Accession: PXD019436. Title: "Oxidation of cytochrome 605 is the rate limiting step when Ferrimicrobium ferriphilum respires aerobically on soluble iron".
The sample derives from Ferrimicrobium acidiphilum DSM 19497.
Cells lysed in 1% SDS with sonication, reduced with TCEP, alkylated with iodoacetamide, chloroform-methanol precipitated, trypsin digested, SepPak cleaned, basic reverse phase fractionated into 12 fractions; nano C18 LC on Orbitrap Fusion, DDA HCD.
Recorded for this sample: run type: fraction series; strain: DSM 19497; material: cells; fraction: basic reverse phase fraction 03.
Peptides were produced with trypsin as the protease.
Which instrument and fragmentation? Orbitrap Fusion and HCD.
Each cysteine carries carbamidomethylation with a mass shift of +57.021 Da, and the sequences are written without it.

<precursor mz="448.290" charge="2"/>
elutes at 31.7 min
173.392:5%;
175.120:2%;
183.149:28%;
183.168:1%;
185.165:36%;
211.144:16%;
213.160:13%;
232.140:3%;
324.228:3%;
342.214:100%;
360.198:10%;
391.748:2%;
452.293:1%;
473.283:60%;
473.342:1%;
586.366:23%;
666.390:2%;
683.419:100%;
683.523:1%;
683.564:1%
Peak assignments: 342.21 = y6++, 683.42 = y6, 473.28 = y4, 185.17 = a2, 183.15 = internal PI-CO, 586.37 = y5, 211.14 = internal PI, 213.16 = b2, 360.20 = y3, 232.14 = y2, 324.23 = internal PIL, 391.75 = y7++, 666.39 = y6-NH3, 175.12 = y1
Interpretation: IVPILQGR
Probability: 0.99
PTMs: none
Calculated monoisotopic mass: 894.5651 Da
Order taken from the database: none